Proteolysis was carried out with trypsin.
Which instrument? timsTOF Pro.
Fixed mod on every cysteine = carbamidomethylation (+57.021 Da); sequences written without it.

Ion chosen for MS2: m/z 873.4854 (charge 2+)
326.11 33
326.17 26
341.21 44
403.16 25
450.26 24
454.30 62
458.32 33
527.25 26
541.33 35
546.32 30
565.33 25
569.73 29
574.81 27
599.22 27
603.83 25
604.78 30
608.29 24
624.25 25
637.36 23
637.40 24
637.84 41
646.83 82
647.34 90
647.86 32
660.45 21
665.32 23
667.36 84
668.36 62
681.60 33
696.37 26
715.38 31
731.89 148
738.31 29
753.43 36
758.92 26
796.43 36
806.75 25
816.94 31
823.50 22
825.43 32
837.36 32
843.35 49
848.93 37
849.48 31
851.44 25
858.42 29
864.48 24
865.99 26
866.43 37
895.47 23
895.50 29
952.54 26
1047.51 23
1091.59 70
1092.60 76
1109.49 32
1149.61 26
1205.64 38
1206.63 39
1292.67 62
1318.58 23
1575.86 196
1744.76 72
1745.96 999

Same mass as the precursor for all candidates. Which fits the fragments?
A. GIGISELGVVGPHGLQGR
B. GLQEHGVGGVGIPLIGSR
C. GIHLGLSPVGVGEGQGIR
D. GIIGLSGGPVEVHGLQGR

D, sequence GIIGLSGGPVEVHGLQGR. In terms of matched b and y ions, the counts are 4 for A, 1 for B, 2 for C and 13 for D.

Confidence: high, 99%
Identified fragments: 667.36 y6 | 895.47 y8 | 1091.59 y10 | 574.81 y11^2+ | 1205.64 y12 | 1292.67 y13 | 646.83 y13^2+ | 731.89 y15^2+ | 1575.86 y16 | 341.21 b4 | 454.30 b5 | 541.33 b6 | 637.36 b14^2+ | 637.84 y13-H2O^2+ | 864.48 prec-H2O^2+ | 1745.96 prec | 326.17 internal-PVE | 647.34 y13^2+ 13C